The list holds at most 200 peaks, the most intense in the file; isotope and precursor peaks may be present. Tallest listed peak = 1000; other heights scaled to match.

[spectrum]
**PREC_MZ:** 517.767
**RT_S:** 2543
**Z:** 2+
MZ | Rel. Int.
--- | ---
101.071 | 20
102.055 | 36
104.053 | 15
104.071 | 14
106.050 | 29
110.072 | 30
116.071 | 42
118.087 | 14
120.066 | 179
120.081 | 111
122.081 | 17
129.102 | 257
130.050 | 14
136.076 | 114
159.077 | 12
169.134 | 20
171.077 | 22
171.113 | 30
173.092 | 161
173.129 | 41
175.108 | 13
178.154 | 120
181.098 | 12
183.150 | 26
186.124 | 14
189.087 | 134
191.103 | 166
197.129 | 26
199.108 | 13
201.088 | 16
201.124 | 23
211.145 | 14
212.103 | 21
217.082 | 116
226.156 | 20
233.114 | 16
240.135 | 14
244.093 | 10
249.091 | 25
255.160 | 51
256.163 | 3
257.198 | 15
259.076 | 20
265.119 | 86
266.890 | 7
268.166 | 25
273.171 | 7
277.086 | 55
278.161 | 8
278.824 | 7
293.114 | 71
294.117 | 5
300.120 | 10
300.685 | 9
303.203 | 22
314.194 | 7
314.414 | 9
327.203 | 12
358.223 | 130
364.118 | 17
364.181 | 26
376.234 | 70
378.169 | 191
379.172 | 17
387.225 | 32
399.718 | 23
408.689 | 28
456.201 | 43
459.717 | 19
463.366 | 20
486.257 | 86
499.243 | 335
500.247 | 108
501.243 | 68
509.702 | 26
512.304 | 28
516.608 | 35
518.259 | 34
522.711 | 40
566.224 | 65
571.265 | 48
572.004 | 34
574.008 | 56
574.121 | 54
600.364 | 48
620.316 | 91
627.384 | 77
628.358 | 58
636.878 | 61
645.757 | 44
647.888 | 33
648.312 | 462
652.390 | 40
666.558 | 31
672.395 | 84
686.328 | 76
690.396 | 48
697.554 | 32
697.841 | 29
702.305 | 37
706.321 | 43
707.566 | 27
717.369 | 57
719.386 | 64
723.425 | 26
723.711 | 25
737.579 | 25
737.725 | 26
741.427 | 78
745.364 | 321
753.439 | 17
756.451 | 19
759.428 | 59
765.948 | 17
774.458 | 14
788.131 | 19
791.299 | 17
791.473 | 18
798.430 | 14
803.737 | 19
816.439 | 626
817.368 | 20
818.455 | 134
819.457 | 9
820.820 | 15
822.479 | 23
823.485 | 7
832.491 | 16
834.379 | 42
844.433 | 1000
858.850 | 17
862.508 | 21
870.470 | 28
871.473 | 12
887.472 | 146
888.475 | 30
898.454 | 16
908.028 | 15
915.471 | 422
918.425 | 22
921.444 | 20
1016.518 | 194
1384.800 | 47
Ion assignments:
m/z 101.071: imm Q
m/z 102.055: y1-H2O
m/z 120.066: y1
m/z 120.081: imm F
m/z 169.134: internal-PV-CO
m/z 171.113: internal-VA
m/z 173.092: y2-H2O
m/z 189.087: a2
m/z 191.103: y2
m/z 197.129: internal-PV
m/z 217.082: b2
m/z 268.166: internal-PVA
m/z 364.181: b6-H2O++
m/z 387.225: y4
m/z 501.243: b4
m/z 620.316: a5
m/z 648.312: b5
m/z 690.396: y6
m/z 717.369: a6
m/z 745.364: b6
m/z 816.439: a7
m/z 818.455: y7
m/z 819.457: y7 isotope
m/z 844.433: b7
m/z 887.472: a8
m/z 888.475: a8 isotope
m/z 915.471: b8
Best candidate: SEQRFPVAT
Match probability: 99%
Matched intensity: 50% | From protein: Telomere-associated protein RIF1 (RIF1, Q5UIP0) | Location: 692-700 | Organism: Homo sapiens | Neutral mass: 1033.519 Da

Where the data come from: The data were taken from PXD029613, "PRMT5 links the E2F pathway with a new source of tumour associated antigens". In terms of species, the sample is from Homo sapiens. Conditions of this sample: strain: HCT116; material: colon cancer cells. These are peptides measured without any protease digest. For these measurements the instrument was Orbitrap Fusion Lumos.